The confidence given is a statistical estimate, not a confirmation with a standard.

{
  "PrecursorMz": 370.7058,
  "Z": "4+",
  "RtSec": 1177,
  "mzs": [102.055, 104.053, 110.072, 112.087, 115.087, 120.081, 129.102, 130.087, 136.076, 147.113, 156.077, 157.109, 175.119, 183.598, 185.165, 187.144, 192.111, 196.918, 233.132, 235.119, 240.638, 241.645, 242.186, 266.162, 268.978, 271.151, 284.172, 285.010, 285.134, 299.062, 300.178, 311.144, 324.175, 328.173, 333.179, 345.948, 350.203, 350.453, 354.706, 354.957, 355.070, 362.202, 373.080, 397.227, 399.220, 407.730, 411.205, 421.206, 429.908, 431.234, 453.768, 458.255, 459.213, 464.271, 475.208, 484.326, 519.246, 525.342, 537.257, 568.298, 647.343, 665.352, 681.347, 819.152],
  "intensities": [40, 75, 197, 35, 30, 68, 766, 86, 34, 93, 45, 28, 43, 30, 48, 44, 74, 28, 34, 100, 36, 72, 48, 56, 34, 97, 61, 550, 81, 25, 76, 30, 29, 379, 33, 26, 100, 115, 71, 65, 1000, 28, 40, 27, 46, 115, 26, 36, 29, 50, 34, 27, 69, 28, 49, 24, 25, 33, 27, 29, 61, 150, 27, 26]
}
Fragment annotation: 104.05 [imm(M)], 110.07 [imm(H)], 112.09 [imm(R-NH3)], 120.08 [imm(F)], 129.10 [y1-H2O], 130.09 [y1-NH3], 147.11 [y1], 156.08 [b3-NH3++], 266.16 [y2-H2O], 271.15 [b2], 284.17 [y2], 300.18 [a3], 311.14 [b3-NH3], 328.17 [b3], 333.18 [y5++], 354.71 [parent-CH4SO++++], 354.96 [parent-CH4SO++++ isotope], 397.23 [y6++], 453.77 [y7++], 475.21 [b4], 519.25 [int. PHFH], 568.30 [y4], 665.35 [y5]
Top hit: RNGM[Oxidation]VLKPHFHK
P(correct): 99%
Modified residues: oxidation on M4 | Formula: C66H106N22O15S | Theoretical neutral mass: 1478.7929 Da | Error: +0.8 ppm | Order not fixed by the main ion series: R1-N2, H9-F10

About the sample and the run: The analysed material came from Homo sapiens. Ions fragmented via HCD.